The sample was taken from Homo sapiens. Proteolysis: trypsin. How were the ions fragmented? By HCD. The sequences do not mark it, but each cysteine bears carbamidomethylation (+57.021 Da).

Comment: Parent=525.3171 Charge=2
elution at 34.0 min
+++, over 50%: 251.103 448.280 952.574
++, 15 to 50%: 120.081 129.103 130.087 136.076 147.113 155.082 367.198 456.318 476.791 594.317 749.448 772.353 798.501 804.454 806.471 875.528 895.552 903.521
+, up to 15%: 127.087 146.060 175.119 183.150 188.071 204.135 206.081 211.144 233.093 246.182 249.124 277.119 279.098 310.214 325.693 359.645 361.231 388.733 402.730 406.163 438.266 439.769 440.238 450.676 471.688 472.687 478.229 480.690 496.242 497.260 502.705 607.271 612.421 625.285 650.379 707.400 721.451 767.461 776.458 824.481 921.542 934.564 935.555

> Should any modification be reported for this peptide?
No modifications to list.

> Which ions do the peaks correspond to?
* 147.113 = y1
* 246.182 = y2
* 456.318 = y4
* 612.421 = y5
* 798.501 = y6
* 895.552 = y7
* 448.280 = y7++
* 952.574 = y8
* 476.791 = y8++
* 155.082 = b2
* 594.317 = b5
* 804.454 = b7
* 402.730 = b7++
* 903.521 = b8
* 129.103 = y1-H2O
* 130.087 = y1-NH3
* 439.769 = y7-NH3++
* 935.555 = y8-NH3
* 127.087 = a2
* 776.458 = a7
* 875.528 = a8
* 183.150 = internal PL-CO
* 211.144 = internal PL
* 310.214 = internal PLV
* 497.260 = internal GPWR
* 650.379 = internal PWRPL
* 749.448 = internal PWRPLV

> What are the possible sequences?
PGPWRPLVK (confidence 99%)

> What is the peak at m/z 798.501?
m/z 798.501 is y6: the last 6 residues (WRPLVK), charge 1+.

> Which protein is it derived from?
Eukaryotic translation initiation factor 3 subunit A (EIF3A, Q14152), residues 1166 to 1174.